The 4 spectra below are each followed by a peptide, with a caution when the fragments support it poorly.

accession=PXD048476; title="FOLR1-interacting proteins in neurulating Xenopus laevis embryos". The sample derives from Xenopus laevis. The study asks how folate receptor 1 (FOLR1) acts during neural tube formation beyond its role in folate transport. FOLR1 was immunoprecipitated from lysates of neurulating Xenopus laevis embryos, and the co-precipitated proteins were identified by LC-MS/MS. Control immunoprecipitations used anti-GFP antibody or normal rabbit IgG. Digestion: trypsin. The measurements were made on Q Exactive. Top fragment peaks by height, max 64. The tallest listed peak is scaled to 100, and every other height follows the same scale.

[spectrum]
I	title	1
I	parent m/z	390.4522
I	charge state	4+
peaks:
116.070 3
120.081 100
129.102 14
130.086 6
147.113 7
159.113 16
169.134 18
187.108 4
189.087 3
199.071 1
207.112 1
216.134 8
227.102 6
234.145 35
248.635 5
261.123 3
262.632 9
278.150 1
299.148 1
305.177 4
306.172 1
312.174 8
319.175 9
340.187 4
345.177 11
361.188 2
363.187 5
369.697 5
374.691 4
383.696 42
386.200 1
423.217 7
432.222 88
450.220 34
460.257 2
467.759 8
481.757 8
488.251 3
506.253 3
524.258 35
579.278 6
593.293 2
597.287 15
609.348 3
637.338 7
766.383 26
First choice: ERTHIEPVFSESK [99%]
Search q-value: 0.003; Precursor neutral mass: 1557.780 Da; Stretches of unproven order: E1-H4
Marked peaks:
147.113: y1
234.145: y2
363.187: y3
450.220: y4
597.287: y5
299.148: y5^2+
524.258: b4
262.632: b4^2+
637.338: b5
319.175: b5^2+
766.383: b6
383.696: b6^2+
432.222: b7^2+
481.757: b8^2+
129.102: y1-H2O
130.086: y1-NH3
216.134: y2-H2O
345.177: y3-H2O
579.278: y5-H2O
374.691: b6-H2O^2+
423.217: b7-H2O^2+
609.348: a5
386.200: parent-NH3^4+
227.102: int EP
340.187: int IEP
120.081: Imm-F

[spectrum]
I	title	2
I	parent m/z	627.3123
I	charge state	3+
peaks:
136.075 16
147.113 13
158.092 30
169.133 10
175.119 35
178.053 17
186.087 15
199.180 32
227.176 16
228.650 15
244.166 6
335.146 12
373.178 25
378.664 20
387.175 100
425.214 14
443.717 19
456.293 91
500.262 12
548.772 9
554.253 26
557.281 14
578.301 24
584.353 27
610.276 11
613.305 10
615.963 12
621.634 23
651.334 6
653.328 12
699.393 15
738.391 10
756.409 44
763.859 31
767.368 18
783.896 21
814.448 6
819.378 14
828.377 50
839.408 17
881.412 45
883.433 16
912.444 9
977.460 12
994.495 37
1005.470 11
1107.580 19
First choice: NAQHQH[Carbamidomethyl]ILNNVESYR [70%]; else NAQH[Carbamidomethyl]QHILNNVESYR [5%]; else another sequence or form [25%]
Precursor neutral mass: 1878.915 Da
Marked peaks for the first candidate:
175.119: y1
425.214: y3
554.253: y4
653.328: y5
767.368: y6
881.412: y7
994.495: y8
1107.580: y9
651.334: y10^2+
783.896: y12^2+
883.433: y14^2+
186.087: b2
387.175: b6^2+
443.717: b7^2+
500.262: b8^2+
557.281: b9^2+
977.460: y8-NH3
839.408: y13-NH3^2+
378.664: b6-NH3^2+
548.772: b9-NH3^2+
158.092: a2
621.634: parent-NH3^3+
199.180: int IL-CO
227.176: int IL
136.075: Imm-Y

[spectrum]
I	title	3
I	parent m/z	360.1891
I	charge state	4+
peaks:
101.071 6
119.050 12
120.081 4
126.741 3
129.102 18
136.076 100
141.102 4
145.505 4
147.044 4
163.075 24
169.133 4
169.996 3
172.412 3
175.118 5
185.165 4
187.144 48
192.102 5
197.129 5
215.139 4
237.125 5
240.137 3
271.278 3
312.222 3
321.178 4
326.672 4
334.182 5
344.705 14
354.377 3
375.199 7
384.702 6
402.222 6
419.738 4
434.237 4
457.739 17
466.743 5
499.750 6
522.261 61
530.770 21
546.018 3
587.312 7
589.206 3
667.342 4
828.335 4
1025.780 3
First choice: YTIQEDKK[Carbamidomethyl]AER [35%]; else YTIQEDK[Carbamidomethyl]KAER [35%]; else another sequence or form [30%]
Precursor neutral mass: 1436.727 Da
Marked peaks for the first candidate:
175.118: y1
375.199: y3
344.705: y5^2+
402.222: y6^2+
466.743: y7^2+
530.770: y8^2+
587.312: y9^2+
457.739: y7-H2O^2+
522.261: y8-NH3^2+
237.125: a2
187.144: int TI-CO
197.129: int TI-H2O
215.139: int TI
101.071: Imm-Q
136.076: Imm-Y

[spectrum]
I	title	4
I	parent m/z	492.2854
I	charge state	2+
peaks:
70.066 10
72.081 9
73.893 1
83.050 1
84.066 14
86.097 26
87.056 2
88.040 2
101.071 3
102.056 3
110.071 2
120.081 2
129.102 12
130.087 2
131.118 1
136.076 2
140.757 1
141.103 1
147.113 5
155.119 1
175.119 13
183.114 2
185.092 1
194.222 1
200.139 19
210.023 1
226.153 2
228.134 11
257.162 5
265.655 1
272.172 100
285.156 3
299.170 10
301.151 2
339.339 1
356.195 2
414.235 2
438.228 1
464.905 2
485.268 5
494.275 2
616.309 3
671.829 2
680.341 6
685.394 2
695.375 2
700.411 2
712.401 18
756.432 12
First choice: unidentified
Precursor neutral mass: 982.556 Da